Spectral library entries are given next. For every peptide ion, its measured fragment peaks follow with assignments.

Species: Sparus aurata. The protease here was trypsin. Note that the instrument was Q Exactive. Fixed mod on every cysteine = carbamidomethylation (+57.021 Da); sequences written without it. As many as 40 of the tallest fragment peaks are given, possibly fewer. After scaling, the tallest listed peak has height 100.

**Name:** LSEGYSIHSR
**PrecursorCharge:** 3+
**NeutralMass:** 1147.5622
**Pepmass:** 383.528
- [84.045,10] "immonium E-H2O"
- [84.081,13]
- [86.097,100] "immonium L/I"
- [88.040,3]
- [102.055,8] "immonium E"
- [110.071,15] "immonium H"
- [120.081,8]
- [126.055,4]
- [129.102,11]
- [130.086,4]
- [136.076,30] "immonium Y"
- [147.112,6]
- [154.050,4]
- [155.118,2]
- [171.076,4]
- [173.128,11] "a2"
- [175.119,14] "y1"
- [185.165,10]
- [189.087,14] "internal-SE-CO"
- [193.097,7]
- [201.123,4] "b2"
- [204.134,3]
- [217.081,9] "internal-SE"
- [235.144,4]
- [251.150,2] "internal-IH"
- [262.150,9] "y2"
- [267.116,4]
- [274.103,5] "internal-SEG"
- [354.156,3]
- [399.209,19] "y3"
- [400.254,3]
- [401.259,4]
- [410.208,3] "y7(2+)"
- [419.155,2]
- [465.725,3] "y8-H2O(2+)"
- [502.305,3]
- [512.293,8] "y4"
- [531.288,2]
- [599.325,18] "y5"
- [819.408,14] "y7"
Est. probability: 99%

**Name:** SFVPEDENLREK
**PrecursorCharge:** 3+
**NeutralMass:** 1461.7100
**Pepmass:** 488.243
- [110.561,26]
- [120.081,46] "immonium F"
- [129.102,39] "y1-H2O"
- [147.112,40] "y1"
- [147.842,24]
- [167.016,23]
- [187.143,25]
- [207.113,100] "a2"
- [235.107,74] "b2"
- [283.042,26]
- [288.344,25]
- [292.221,24]
- [329.285,22]
- [383.584,23]
- [442.240,27]
- [565.275,68] "y9(2+)"
- [615.325,26]
- [768.792,27]
- [786.225,36]
- [788.421,27] "y6"
- [815.491,25]
- [903.445,37] "y7"
- [919.413,28]
- [1032.484,39] "y8"
Est. probability: 99%